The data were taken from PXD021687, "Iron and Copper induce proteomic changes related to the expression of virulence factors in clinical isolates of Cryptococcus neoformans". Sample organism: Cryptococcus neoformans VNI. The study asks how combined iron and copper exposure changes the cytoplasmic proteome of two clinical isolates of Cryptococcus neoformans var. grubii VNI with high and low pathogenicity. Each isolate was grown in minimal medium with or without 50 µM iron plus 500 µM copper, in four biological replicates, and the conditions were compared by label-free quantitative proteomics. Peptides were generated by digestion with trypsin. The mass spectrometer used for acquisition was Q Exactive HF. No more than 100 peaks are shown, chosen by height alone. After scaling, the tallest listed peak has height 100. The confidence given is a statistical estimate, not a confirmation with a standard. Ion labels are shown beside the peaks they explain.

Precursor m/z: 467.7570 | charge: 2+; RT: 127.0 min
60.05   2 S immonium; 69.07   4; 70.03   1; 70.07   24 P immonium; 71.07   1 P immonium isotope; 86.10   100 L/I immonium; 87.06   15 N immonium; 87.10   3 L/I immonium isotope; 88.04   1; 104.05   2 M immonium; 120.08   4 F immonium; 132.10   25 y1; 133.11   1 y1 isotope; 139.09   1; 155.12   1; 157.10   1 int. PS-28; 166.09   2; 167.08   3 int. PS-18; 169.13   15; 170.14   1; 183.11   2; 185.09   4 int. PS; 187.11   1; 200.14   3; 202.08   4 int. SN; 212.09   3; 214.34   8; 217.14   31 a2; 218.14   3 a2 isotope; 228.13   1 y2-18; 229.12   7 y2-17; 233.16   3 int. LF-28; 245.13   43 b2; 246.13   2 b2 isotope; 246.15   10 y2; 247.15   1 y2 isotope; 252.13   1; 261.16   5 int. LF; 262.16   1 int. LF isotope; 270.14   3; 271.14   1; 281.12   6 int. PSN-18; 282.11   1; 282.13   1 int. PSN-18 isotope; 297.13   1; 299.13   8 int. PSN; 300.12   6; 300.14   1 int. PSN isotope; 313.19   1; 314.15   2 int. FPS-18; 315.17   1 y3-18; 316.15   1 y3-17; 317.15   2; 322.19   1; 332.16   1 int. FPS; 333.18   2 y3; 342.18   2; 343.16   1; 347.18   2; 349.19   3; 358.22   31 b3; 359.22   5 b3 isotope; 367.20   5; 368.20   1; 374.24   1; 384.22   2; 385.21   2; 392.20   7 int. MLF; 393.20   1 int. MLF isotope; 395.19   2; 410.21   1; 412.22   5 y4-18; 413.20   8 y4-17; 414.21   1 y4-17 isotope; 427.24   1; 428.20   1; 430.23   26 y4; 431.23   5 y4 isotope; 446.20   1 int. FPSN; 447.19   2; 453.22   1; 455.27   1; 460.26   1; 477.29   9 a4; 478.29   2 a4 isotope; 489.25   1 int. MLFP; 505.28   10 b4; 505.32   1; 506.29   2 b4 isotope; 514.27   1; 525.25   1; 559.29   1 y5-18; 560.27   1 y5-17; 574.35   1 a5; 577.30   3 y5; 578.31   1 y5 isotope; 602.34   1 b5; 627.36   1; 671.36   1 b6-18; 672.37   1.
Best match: IMLFPSNI
Certainty: confident, 99%
Modified residues: none | Calculated mass: 933.4994 Da | Share of listed intensity explained: 83% | Backbone bonds with an ion: 6 of 7 | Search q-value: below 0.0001 | Protein: Large subunit ribosomal protein L33-b (CNAG_05800, J9VU28) | Residues: 98-105 | Taxon: Cryptococcus neoformans | Neutral mass: 933.499 Da